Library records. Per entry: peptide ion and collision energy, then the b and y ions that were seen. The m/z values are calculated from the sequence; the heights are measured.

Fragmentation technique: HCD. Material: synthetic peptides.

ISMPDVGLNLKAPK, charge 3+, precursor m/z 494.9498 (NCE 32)
147.113 5 y1
201.123 19 b2
244.166 28 y2
278.694 1 y5 2+
315.203 14 y3
332.164 1 b3
335.716 1 y6 2+
392.258 1 y7 2+
420.769 4 y8 2+
443.298 6 y4
470.303 17 y9 2+
527.816 8 y10 2+
544.244 1 b5
556.382 4 y5
576.343 100 y11 2+
641.863 11 y12 2+
670.425 12 y6
685.379 4 y13 2+
700.333 1 b7
783.509 5 y7
840.530 29 y8
939.599 16 y9
1040.544 1 b10
1054.625 11 y10
1151.678 11 y11

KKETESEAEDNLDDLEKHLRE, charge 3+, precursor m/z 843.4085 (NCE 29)
129.102 83 b2 2+
148.060 3 y1
257.197 36 b2
277.656 13 y4 2+
304.162 23 y2
341.703 17 y5 2+
386.240 19 b3
406.225 6 y6 2+
417.246 41 y3
462.767 29 y7 2+
487.287 9 b4
516.746 3 b9 2+
520.280 37 y8 2+
554.305 100 y4
574.259 17 b10 2+
577.794 22 y9 2+
616.330 14 b5
631.281 24 b11 2+
634.336 17 y10 2+
682.399 59 y5
687.823 11 b12 2+
691.357 31 y11 2+
703.362 8 b6
745.336 9 b13 2+
748.871 14 y12 2+
802.850 21 b14 2+
811.442 51 y6
813.392 14 y13 2+
832.405 23 b7
848.910 24 y14 2+
859.392 7 b15 2+
903.442 14 b8
913.432 13 y15 2+
923.913 9 b16 2+
924.526 29 y7
956.948 34 y16 2+
987.961 5 b17 2+
1021.469 15 y17 2+
1032.484 14 b9
1039.553 35 y8
1071.993 38 y18 2+
1113.032 4 b19 2+
1136.514 55 y19 2+
1147.511 15 b10
1154.580 48 y9
1200.562 25 y20 2+
1261.554 10 b11
1267.664 9 y10
1381.707 6 y11

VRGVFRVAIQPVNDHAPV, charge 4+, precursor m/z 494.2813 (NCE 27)
118.086 5 y1
215.139 11 y2
295.852 2 b8 3+
358.222 1 b6 2+
376.233 6 b10 3+
407.756 1 b7 2+
423.235 2 y4
424.717 6 y8 2+
443.275 13 b8 2+
499.817 45 b9 2+
538.262 1 y5
563.650 7 b15 3+
563.846 100 b10 2+
587.329 7 b16 3+
652.305 16 y6
661.906 2 b12 2+
751.373 1 y7
776.441 4 b14 2+
848.426 8 y8

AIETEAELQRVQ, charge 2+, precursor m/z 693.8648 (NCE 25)
147.076 7 y1
185.128 59 b2
246.145 7 y2
314.171 31 b3
402.246 33 y3
415.219 18 b4
422.238 1 y7 2+
486.759 1 y8 2+
530.305 34 y4
537.283 3 y9 2+
544.261 19 b5
571.296 100 b10 2+
601.804 6 y10 2+
615.298 15 b6
620.830 16 b11 2+
643.389 34 y5
658.346 1 y11 2+
744.341 18 b7
772.431 36 y6
843.468 58 y7
857.425 10 b8
972.511 24 y8
985.484 6 b9
1073.559 38 y9
1141.585 15 b10
1202.601 29 y10
1240.653 14 b11